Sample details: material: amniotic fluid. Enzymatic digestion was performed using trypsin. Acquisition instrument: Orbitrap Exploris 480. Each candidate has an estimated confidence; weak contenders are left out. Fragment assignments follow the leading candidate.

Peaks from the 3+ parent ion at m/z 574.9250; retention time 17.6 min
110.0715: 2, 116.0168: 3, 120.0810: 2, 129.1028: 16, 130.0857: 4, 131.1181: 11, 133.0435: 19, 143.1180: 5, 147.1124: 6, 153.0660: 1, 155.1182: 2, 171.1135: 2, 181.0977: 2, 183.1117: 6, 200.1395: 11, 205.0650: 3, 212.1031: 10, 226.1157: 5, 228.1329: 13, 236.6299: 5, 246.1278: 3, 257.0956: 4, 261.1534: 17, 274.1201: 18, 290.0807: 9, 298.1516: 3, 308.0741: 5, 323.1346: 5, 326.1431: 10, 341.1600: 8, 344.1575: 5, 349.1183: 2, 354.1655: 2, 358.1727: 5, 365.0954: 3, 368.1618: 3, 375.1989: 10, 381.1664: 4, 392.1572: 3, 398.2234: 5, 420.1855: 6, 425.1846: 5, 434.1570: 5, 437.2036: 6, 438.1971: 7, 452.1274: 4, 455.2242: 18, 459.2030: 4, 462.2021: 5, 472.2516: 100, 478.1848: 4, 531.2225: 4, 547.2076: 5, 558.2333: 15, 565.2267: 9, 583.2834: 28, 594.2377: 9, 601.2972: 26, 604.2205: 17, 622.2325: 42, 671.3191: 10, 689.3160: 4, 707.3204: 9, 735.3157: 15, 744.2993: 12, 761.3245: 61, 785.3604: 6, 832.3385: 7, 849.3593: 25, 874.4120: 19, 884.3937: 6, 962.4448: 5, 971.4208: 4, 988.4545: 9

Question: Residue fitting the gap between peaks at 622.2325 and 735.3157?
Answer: A gap of 113.0832 fits leucine or isoleucine (L/I), residue mass 113.0841.

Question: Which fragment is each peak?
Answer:
- y1 +K, 147.1124
- y2 +N, 261.1534
- y3 +N, 375.1989
- y4 +P, 472.2516
- y4²⁺, 236.6299
- y5 +E, 601.2972
- y6 +C[Carbamidomethyl], 761.3245
- y6²⁺, 381.1664
- y7 +L, 874.4120
- y8 +N, 988.4545
- b2 +LC[Carbamidomethyl], 274.1201
- b4 +M[Oxidation]G, 478.1848
- b6 +SG, 622.2325
- b7 +L, 735.3157
- b8 +N, 849.3593
- b9 +L, 962.4448
- y1-H2O, 129.1028
- y1-NH3, 130.0857
- y3-NH3, 358.1727
- y4-NH3, 455.2242
- y5-H2O, 583.2834
- y6-NH3, 744.2993
- y8-NH3, 971.4208
- b6-CH4SO, 558.2333
- b6-H2O, 604.2205
- b7-CH4SO, 671.3191
- b8-CH4SO, 785.3604
- b8-NH3, 832.3385
- a2, 246.1278
- a6, 594.2377
- a7, 707.3204
- internal-GL-CO, 143.1180
- internal-GL, 171.1135
- internal-LN-CO, 200.1395
- internal-M[Oxidation]G, 205.0650
- internal-PN, 212.1031
- internal-LN, 228.1329
- internal-C[Carbamidomethyl]E, 290.0807
- internal-C[Carbamidomethyl]M[Oxidation], 308.0741
- internal-PNN, 326.1431
- internal-M[Oxidation]GSG, 349.1183
- internal-C[Carbamidomethyl]M[Oxidation]G, 365.0954
- internal-C[Carbamidomethyl]M[Oxidation]GS, 452.1274
- immonium C(cam), 133.0435

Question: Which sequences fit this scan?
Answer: LC[Carbamidomethyl]M[Oxidation]GSGLNLC[Carbamidomethyl]EPNNK
Posterior probability: 99%
Not ruled out: none close

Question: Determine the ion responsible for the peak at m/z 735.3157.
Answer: The signal at m/z 735.3157 is annotated b7: the first 7 residues (LCMGSGL), charge 1+.

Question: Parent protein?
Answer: Serotransferrin (TF, P02787), residues 516 to 530.

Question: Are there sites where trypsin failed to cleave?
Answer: The peptide contains none.